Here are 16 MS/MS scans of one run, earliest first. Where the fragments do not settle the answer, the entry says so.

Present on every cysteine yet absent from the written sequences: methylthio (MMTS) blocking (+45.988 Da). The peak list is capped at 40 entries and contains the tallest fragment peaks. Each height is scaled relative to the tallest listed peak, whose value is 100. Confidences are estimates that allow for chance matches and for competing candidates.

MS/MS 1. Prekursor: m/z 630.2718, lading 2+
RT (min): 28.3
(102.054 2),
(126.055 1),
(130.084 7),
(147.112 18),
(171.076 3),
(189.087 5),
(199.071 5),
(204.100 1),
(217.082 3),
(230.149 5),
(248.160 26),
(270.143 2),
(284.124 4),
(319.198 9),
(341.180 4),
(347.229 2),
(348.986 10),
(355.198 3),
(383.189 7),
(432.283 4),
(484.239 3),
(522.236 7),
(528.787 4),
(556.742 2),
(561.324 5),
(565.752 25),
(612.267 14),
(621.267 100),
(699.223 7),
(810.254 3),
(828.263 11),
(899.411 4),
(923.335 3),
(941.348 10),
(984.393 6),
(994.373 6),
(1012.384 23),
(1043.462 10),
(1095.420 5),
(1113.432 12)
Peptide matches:
1) ESGSSNDEIATK, carrying a sodium ion in place of a proton (+21.982 Da) at an undetermined site (prob. 0.90)
Matched peaks: 102.05 -> a1, 130.08 -> y1-17, 147.11 -> y1, 189.09 -> a2, 199.07 -> b2-18, 217.08 -> b2, 230.15 -> y2-18, 248.16 -> y2, 319.20 -> y3, 432.28 -> y4, 522.24 -> y10^2, 556.74 -> y11-18^2, 561.32 -> y5, 565.75 -> y11^2, 621.27 -> prec-18^2, 699.22 -> b7, 810.25 -> b8-18, 828.26 -> b8, 899.41 -> y8, 923.34 -> b9-18, 941.35 -> b9, 984.39 -> a10, 994.37 -> b10-18, 1012.38 -> b10, 1043.46 -> y10, 1095.42 -> b11-18, 1113.43 -> b11

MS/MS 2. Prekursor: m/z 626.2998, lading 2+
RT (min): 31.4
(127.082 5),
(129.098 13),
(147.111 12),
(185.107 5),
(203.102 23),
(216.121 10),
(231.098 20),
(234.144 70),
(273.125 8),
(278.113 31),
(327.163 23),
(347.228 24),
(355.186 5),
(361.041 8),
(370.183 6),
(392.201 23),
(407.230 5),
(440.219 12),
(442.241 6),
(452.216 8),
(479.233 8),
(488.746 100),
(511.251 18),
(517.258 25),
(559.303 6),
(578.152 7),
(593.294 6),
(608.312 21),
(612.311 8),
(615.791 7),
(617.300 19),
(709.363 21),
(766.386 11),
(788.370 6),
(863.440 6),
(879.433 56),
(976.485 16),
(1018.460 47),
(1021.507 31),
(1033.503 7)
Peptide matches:
1) TESANRPFDSK (prob. 0.99)
PTMs: none | Intensity explained: 35% | Backbone bonds with an ion: 6 of 10 | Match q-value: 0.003
Matched peaks: 147.11 -> y1, 203.10 -> a2, 231.10 -> b2, 234.14 -> y2, 452.22 -> b8^2, 511.25 -> y9^2, 593.29 -> y5, 617.30 -> prec-18^2, 863.44 -> y7, 1018.46 -> b9, 1021.51 -> y9

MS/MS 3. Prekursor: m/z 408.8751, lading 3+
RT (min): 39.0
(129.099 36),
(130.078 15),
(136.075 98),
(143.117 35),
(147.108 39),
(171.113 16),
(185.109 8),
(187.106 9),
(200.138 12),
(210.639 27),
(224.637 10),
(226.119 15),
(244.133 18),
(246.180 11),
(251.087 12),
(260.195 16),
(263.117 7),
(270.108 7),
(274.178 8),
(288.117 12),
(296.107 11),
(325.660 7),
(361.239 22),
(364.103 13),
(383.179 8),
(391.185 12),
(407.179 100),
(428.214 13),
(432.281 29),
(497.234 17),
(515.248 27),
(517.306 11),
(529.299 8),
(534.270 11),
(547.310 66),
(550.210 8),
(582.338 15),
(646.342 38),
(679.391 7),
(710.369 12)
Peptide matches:
1) DKPSSYDATLK (prob. 0.99)
PTMs: none | Intensity explained: 43% | Backbone bonds with an ion: 7 of 10 | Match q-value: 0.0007
Matched peaks: 136.08 -> immonium Y, 226.12 -> b2-18, 244.13 -> b2, 260.20 -> y2, 270.11 -> internal DAT-18, 288.12 -> internal DAT, 361.24 -> y3, 428.21 -> b4, 432.28 -> y4, 497.23 -> b5-18, 515.25 -> b5, 529.30 -> y5-18, 547.31 -> y5, 550.21 -> internal PSSYD, 710.37 -> y6

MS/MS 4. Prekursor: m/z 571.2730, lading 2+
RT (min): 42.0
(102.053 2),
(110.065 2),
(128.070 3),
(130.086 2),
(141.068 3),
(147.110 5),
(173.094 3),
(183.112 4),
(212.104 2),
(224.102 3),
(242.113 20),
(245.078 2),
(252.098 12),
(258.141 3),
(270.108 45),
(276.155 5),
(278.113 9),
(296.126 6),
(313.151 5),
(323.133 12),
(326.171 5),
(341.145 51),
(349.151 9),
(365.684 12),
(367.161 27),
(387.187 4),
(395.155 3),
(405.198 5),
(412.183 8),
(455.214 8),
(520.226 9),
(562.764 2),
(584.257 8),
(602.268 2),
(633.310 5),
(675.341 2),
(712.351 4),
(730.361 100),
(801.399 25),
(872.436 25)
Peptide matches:
1) [Delta:H(2)C(2)]-ENAAPLDEEK (prob. 0.90)
PTMs: an acetaldehyde adduct on the N-terminus | Intensity explained: 85% | Backbone bonds with an ion: 8 of 9 | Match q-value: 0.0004
Matched peaks: 102.05 -> immonium E, 128.07 -> a1, 130.09 -> y1-17, 147.11 -> y1, 242.11 -> a2, 245.08 -> internal DE, 252.10 -> b2-18, 258.14 -> y2-18, 270.11 -> b2, 276.16 -> y2, 313.15 -> a3, 323.13 -> b3-18, 326.17 -> internal PLD, 341.15 -> b3, 365.68 -> y6^2, 387.19 -> y3-18, 395.16 -> b4-17, 405.20 -> y3, 412.18 -> b4, 455.21 -> internal PLDE, 520.23 -> y4, 562.76 -> prec-17^2, 584.26 -> internal PLDEE, 633.31 -> y5, 712.35 -> y6-18, 730.36 -> y6, 801.40 -> y7, 872.44 -> y8

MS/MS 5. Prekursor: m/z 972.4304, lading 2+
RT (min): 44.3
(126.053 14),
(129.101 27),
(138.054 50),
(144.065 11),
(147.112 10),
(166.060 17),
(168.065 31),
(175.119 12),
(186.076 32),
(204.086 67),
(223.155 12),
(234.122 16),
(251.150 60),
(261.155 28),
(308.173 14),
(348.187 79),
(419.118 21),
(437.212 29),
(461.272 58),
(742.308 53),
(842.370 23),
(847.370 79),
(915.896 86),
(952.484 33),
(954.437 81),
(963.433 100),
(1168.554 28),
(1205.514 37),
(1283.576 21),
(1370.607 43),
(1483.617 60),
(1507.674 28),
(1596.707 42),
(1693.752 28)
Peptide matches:
1) IHGEHSDSEGGVYDISNK (prob. 0.90)
PTMs: none | Intensity explained: 74% | Backbone bonds with an ion: 13 of 17 | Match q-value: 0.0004
Matched peaks: 129.10 -> y1-18, 147.11 -> y1, 223.16 -> a2, 251.15 -> b2, 261.16 -> y2, 308.17 -> b3, 348.19 -> y3, 437.21 -> b4, 461.27 -> y4, 742.31 -> b14^2, 842.37 -> b16^2, 847.37 -> y16^2, 915.90 -> y17^2, 952.48 -> y9, 963.43 -> prec-18^2, 1168.55 -> y11, 1205.51 -> b12, 1283.58 -> y12, 1370.61 -> y13, 1483.62 -> b14, 1507.67 -> y14, 1596.71 -> b15, 1693.75 -> y16

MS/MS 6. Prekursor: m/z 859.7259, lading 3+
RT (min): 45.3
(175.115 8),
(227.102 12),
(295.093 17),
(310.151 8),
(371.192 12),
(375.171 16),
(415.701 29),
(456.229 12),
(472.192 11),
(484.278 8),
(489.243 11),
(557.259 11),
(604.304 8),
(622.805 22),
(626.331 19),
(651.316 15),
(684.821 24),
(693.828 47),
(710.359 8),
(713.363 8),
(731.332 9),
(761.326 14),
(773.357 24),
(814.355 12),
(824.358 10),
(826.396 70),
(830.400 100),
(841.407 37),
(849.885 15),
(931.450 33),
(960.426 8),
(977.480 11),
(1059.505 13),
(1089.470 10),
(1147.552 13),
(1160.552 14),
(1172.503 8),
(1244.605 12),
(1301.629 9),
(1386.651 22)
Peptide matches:
1) TTTEAQEAQETPETQTPETQEAR selected as M+1 (prob. 0.90)
PTMs: none | Intensity explained: 49% | Backbone bonds with an ion: 9 of 22 | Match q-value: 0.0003
Matched peaks: 227.10 -> internal PE, 415.70 -> y7^2, 557.26 -> internal PETQT, 604.30 -> y5, 684.82 -> y12-18^2, 693.83 -> y12^2, 761.33 -> b7, 814.36 -> b8-18, 830.40 -> y7, 931.45 -> y8, 960.43 -> b9, 1059.51 -> y9, 1089.47 -> b10, 1160.55 -> y10, 1172.50 -> b11-18, 1386.65 -> y12

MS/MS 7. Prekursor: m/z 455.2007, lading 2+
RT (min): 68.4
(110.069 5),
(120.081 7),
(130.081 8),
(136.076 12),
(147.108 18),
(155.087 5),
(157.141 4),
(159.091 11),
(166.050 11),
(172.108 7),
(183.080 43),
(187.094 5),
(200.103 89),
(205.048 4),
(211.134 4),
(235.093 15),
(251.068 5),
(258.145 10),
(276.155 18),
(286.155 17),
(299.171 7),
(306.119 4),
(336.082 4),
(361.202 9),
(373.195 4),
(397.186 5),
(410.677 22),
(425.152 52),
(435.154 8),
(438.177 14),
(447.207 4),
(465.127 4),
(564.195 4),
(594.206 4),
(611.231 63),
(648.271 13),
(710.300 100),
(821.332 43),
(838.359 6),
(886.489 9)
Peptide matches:
1) AQVWCEK (prob. 0.99)
PTMs: only the fixed ones | Intensity explained: 70% | Backbone bonds with an ion: 5 of 6 | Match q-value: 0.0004
Matched peaks: 159.09 -> immonium W, 172.11 -> a2, 200.10 -> b2, 258.15 -> y2-18, 276.16 -> y2, 286.16 -> internal VW, 299.17 -> b3, 306.12 -> y4^2, 336.08 -> internal WC, 410.68 -> y6-18^2, 425.15 -> y3, 435.15 -> internal VWC, 465.13 -> internal WCE, 564.20 -> internal VWCE, 594.21 -> y4-17, 611.23 -> y4, 710.30 -> y5, 821.33 -> y6-17, 838.36 -> y6

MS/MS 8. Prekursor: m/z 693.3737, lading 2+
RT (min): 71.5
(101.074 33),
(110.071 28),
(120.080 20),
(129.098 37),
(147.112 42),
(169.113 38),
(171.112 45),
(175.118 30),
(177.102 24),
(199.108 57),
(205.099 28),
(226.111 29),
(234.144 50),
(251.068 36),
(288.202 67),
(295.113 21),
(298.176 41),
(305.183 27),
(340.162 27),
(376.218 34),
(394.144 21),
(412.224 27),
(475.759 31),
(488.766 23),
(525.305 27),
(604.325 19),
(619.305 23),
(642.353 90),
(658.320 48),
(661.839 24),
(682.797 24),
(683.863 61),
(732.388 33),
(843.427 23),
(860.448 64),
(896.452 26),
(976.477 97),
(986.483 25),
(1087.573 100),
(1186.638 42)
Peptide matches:
1) TPVNLQQDIAASK selected as M+1 (prob. 0.99)
PTMs: none | Intensity explained: 52% | Backbone bonds with an ion: 12 of 12 | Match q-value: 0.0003
Matched peaks: 147.11 -> y1, 171.11 -> a2, 199.11 -> b2, 234.14 -> y2, 298.18 -> b3, 305.18 -> y3, 376.22 -> y4, 412.22 -> b4, 525.31 -> b5, 604.33 -> y6, 642.35 -> y12^2, 683.86 -> prec-18^2, 732.39 -> y7, 843.43 -> y8-17, 860.45 -> y8, 896.45 -> b8, 1087.57 -> y10, 1186.64 -> y11

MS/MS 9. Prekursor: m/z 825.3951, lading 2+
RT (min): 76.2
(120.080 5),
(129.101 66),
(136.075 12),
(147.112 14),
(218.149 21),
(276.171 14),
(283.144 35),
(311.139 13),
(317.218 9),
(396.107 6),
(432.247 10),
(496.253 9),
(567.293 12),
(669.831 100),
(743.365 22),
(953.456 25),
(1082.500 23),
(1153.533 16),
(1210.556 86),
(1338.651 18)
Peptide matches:
1) YFKGAESFTADDVAK selected as M+1 (prob. 0.99)
PTMs: none | Intensity explained: 99% | Backbone bonds with an ion: 10 of 14 | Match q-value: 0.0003
Matched peaks: 120.08 -> immonium F, 129.10 -> y1-18, 136.08 -> immonium Y, 147.11 -> y1, 218.15 -> y2, 276.17 -> internal FK, 283.14 -> a2, 311.14 -> b2, 317.22 -> y3, 432.25 -> y4, 496.25 -> b4, 567.29 -> b5, 669.83 -> y13^2, 743.37 -> y14^2, 953.46 -> y9, 1082.50 -> y10, 1153.53 -> y11, 1210.56 -> y12, 1338.65 -> y13

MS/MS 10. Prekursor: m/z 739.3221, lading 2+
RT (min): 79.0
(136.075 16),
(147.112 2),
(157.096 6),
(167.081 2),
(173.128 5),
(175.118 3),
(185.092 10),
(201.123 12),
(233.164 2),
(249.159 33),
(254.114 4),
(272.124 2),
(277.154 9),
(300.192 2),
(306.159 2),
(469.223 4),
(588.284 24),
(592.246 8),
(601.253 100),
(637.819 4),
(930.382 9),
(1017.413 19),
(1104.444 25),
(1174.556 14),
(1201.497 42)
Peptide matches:
1) YLPSSSNMQ[Deamidated]YMR (prob. 0.45)
2) YLPSSSN[Deamidated]MQYMR (prob. 0.40)
Same sequence; the site is what is uncertain.
Matched peaks (first sequence): 136.08 -> immonium Y, 157.10 -> internal PS-28, 167.08 -> internal PS-18, 175.12 -> y1, 185.09 -> internal PS, 249.16 -> a2, 254.11 -> internal PSS-18, 272.12 -> internal PSS, 277.15 -> b2, 306.16 -> y2, 469.22 -> y3, 592.25 -> y10-18^2, 601.25 -> y10^2, 930.38 -> y7, 1017.41 -> y8, 1104.44 -> y9, 1201.50 -> y10

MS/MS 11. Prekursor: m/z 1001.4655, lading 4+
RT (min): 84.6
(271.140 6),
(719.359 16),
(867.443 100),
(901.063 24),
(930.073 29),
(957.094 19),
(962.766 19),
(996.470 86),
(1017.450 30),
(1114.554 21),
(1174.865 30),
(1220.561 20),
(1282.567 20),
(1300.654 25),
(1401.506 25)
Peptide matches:
1) AAQAHADGCVGGDSDPATRPGIQENVHSVYISQSTPYR selected as M+2 (prob. 0.60)
Matched peaks: 271.14 -> b3, 719.36 -> y12^2, 867.44 -> y23^3, 901.06 -> b27^3, 930.07 -> b28^3, 996.47 -> prec-18^4, 1017.45 -> b30^3, 1114.55 -> y9, 1174.87 -> y33^3, 1220.56 -> y34^3, 1282.57 -> b26^2, 1300.65 -> y11, 1401.51 -> b15

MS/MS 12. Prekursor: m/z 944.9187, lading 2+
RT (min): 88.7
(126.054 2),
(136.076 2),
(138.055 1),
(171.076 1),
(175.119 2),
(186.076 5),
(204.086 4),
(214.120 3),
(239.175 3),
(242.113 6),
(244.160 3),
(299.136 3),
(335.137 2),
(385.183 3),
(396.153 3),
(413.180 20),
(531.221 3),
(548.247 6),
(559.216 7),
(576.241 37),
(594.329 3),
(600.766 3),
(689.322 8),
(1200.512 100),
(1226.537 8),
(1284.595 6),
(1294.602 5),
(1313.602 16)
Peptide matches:
1) [Delta:H(2)C(2)]-NTGNYLPSSSNMQYMR (prob. 0.35)
Matched peaks: 136.08 -> immonium Y, 175.12 -> y1, 214.12 -> a2, 242.11 -> b2, 299.14 -> b3, 335.14 -> internal GNY, 385.18 -> a4, 396.15 -> b4-17, 413.18 -> b4, 548.25 -> a5, 559.22 -> b5-17, 576.24 -> b5, 600.77 -> y10^2, 689.32 -> b6, 1200.51 -> y10, 1313.60 -> y11

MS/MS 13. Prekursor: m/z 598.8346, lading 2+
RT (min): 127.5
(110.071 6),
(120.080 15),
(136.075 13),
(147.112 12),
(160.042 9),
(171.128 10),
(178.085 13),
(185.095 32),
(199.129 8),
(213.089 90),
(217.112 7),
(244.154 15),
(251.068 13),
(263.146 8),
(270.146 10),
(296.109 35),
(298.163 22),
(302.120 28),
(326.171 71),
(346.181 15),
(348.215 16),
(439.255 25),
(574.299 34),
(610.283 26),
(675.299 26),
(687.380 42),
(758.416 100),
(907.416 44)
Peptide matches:
1) [Delta:H(2)C(2)]-DALLAIVEGNR (prob. 0.85)
PTMs: an acetaldehyde adduct on the N-terminus | Intensity explained: 55% | Backbone bonds with an ion: 6 of 10 | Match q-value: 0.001
Matched peaks: 185.10 -> a2, 213.09 -> b2, 326.17 -> b3, 346.18 -> y3, 439.26 -> b4, 574.30 -> y5, 687.38 -> y6, 758.42 -> y7

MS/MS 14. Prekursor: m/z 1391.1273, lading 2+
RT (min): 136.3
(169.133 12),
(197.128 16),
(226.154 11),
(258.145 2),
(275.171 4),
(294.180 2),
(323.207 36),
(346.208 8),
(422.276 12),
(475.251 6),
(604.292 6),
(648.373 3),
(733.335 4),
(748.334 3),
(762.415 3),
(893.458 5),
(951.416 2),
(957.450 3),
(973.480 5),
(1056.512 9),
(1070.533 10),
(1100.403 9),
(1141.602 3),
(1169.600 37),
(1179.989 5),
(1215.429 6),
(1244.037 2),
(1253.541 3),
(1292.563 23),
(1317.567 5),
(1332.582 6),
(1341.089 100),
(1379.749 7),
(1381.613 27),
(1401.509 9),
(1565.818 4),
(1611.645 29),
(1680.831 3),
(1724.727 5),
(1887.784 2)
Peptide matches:
1) VPPKPENMYLPIWDCSMEEEAQK selected as M+1 (prob. 0.99)
PTMs: only the fixed ones | Intensity explained: 94% | Backbone bonds with an ion: 18 of 22 | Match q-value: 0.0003
Matched peaks: 169.13 -> a2, 197.13 -> b2, 226.15 -> internal PK, 258.15 -> y2-17, 275.17 -> y2, 294.18 -> b3, 323.21 -> internal PPK, 346.21 -> y3, 422.28 -> b4, 475.25 -> y4, 604.29 -> y5, 648.37 -> b6, 733.34 -> y6, 748.33 -> internal PENMYL, 762.42 -> b7, 893.46 -> b8, 1056.51 -> b9, 1100.40 -> y9, 1141.60 -> a10, 1169.60 -> b10, 1179.99 -> y19^2, 1215.43 -> y10, 1244.04 -> y20^2, 1253.54 -> b21^2, 1292.56 -> y21^2, 1317.57 -> b22^2, 1332.58 -> y22-17^2, 1341.09 -> y22^2, 1381.61 -> prec-18^2, 1401.51 -> y11, 1565.82 -> b13, 1611.65 -> y13, 1680.83 -> b14, 1724.73 -> y14, 1887.78 -> y15

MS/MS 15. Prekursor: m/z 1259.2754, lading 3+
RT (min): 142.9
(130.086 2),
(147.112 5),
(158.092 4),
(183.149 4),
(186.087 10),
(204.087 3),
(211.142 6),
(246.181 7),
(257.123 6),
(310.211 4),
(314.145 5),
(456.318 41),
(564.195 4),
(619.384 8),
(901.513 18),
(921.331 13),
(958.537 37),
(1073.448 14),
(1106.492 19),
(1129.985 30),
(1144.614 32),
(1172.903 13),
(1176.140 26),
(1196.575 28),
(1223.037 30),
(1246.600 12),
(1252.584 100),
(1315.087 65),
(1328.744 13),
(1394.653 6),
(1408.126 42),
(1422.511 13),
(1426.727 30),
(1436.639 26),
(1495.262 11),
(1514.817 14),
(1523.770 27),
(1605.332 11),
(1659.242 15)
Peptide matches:
1) NAAGCTYGHSNNADRPGLGENIWALWGPANYPLVK selected as M+3 (prob. 0.90)
PTMs: only the fixed ones | Intensity explained: 90% | Backbone bonds with an ion: 18 of 34 | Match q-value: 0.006
Matched peaks: 130.09 -> y1-17, 147.11 -> y1, 158.09 -> a2, 186.09 -> b2, 246.18 -> y2, 257.12 -> b3, 310.21 -> internal PLV, 314.15 -> b4, 456.32 -> y4, 564.20 -> b6, 619.38 -> y5, 901.51 -> y8, 921.33 -> b9, 958.54 -> y9, 1073.45 -> b21^2, 1129.99 -> b22^2, 1144.61 -> y10, 1176.14 -> y21^2, 1196.58 -> y33^3, 1223.04 -> b23^2, 1252.58 -> prec-17^3, 1315.09 -> b25^2, 1328.74 -> y12, 1408.13 -> b26^2, 1422.51 -> b14, 1426.73 -> y26^2, 1436.64 -> b27^2, 1495.26 -> y27^2, 1514.82 -> y13, 1523.77 -> y28^2, 1659.24 -> b31^2

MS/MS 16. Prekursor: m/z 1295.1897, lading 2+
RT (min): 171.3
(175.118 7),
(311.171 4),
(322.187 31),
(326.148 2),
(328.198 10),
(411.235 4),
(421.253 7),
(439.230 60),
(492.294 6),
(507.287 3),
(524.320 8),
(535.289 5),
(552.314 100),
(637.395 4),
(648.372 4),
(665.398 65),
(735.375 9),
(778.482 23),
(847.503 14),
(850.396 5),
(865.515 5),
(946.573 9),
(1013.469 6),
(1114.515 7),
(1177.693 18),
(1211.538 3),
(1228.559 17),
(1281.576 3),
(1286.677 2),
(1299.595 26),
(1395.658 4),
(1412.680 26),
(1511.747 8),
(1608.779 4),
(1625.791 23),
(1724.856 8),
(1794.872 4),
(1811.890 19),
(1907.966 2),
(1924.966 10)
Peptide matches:
1) [Delta:H(2)C(2)]-LGNQLLLSVNVLANTYDNEAVFR (prob. 0.90)
PTMs: an acetaldehyde adduct on the N-terminus | Intensity explained: 95% | Backbone bonds with an ion: 18 of 22 | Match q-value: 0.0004
Matched peaks: 175.12 -> y1, 311.17 -> b3, 322.19 -> y2, 411.24 -> a4, 421.25 -> y3, 439.23 -> b4, 492.29 -> y4, 524.32 -> a5, 535.29 -> b5-17, 552.31 -> b5, 648.37 -> b6-17, 665.40 -> b6, 735.38 -> y6, 778.48 -> b7, 847.50 -> b8-18, 865.52 -> b8, 946.57 -> b9-18, 1013.47 -> y8, 1114.52 -> y9, 1177.69 -> b11, 1211.54 -> y10-17, 1228.56 -> y10, 1281.58 -> y11-18, 1286.68 -> prec-17^2, 1299.60 -> y11, 1395.66 -> y12-17, 1412.68 -> y12, 1511.75 -> y13, 1625.79 -> y14, 1724.86 -> y15, 1794.87 -> y16-17, 1811.89 -> y16, 1924.97 -> y17

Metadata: The sample was prepared from Heligmosomoides polygyrus bakeri. Cleavage enzyme: trypsin. Data were collected on LTQ Orbitrap Elite.